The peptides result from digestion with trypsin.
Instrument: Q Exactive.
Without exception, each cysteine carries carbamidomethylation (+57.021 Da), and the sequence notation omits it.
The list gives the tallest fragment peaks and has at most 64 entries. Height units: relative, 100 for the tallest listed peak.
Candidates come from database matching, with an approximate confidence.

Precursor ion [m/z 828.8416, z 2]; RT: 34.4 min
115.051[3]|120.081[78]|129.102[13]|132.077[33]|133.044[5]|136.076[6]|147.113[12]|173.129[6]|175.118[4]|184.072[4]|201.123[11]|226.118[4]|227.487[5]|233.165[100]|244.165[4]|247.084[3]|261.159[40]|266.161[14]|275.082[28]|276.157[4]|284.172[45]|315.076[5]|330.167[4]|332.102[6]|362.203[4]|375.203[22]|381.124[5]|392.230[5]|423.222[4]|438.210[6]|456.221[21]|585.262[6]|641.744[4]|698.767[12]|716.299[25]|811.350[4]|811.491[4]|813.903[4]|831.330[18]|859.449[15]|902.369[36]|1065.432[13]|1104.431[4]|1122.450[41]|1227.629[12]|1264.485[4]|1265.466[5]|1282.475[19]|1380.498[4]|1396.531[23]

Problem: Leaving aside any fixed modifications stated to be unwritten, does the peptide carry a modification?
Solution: No modification to report.

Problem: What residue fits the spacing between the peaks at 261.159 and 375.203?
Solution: The spacing of 114.044 matches asparagine (N), whose residue mass is 114.043.

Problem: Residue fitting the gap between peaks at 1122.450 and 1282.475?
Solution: gap=160.025; residue=cysteine (C) with carbamidomethylation; residue mass=160.031

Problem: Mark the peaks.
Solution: 147.113 is y(1) +K, 284.172 is y(2) +H, 456.221 is y(4) +GD, 585.262 is y(5) +E, 716.299 is y(6) +M, 831.330 is y(7) +D, 902.369 is y(8) +A, 1065.432 is y(9) +Y, 1122.450 is y(10) +G, 1282.475 is y(11) +C, 641.744 is y(11)^2, 1396.531 is y(12) +N, 698.767 is y(12)^2, 261.159 is b(2) +FI, 375.203 is b(3) +N, 129.102 is y(1)-18, 266.161 is y(2)-18, 438.210 is y(4)-18, 1104.431 is y(10)-18, 1265.466 is y(11)-17, 233.165 is a(2), 247.084 is NC-28 internal, 275.082 is NC internal, 332.102 is NCG internal, 381.124 is CGY internal, 120.081 is immonium F, 133.044 is immonium C(cam), 136.076 is immonium Y

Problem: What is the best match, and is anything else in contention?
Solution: FINCGYADMEGDHK
Confidence: very strong
Other candidates: none

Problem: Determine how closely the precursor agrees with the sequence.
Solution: Theoretical m/z = 828.8427, thus error = -1.3 ppm.

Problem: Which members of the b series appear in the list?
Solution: b2 and b3.

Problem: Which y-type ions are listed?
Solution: y1, y2, y4, y5, y6, y7, y8, y9, y10, y11 and y12.

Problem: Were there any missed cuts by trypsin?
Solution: Count: 0.